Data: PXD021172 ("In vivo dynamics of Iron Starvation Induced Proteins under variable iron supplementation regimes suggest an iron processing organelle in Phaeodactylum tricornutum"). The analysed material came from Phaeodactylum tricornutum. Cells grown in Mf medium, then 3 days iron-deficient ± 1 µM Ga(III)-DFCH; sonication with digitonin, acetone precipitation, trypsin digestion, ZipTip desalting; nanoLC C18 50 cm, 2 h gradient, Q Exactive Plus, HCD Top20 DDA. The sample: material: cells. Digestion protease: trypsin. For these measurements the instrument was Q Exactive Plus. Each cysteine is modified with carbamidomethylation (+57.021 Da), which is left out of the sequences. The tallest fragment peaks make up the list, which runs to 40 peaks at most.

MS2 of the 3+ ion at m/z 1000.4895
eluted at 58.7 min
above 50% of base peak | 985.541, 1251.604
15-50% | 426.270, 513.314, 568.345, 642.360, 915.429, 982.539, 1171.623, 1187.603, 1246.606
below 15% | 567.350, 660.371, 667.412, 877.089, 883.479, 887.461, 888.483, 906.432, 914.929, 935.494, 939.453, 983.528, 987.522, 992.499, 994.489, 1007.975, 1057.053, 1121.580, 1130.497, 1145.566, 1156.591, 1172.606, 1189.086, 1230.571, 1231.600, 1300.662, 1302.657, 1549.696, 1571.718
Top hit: LAWHDSGTFDVNVEKEWPASGGAIGSIR (prob. 90%)
PTMs: none; Chemical formula: C134H199N37O42; Calculated monoisotopic mass: 2998.4573 Da; Mass error: -3.6 ppm; Explained intensity: 40%; Backbone bonds with an ion: 10 of 27; Source protein: Plant heme peroxidase family profile domain-containing protein (PTTT1_LOCUS40768, A0A8J9TAI0)
Peak annotations: 888.483: y10, 985.541: y11, 1171.623: y12, 1300.662: y13, 935.494: y18 2+, 1145.566: y22 2+, 1189.086: y23 2+, 1246.606: y24 2+, 877.089: y25 3+, 1130.497: b10, 1571.718: b14, 914.929: b16 2+, 1007.975: b17 2+, 994.489: precursor-H2O 3+, 915.429: b16 2+ iso1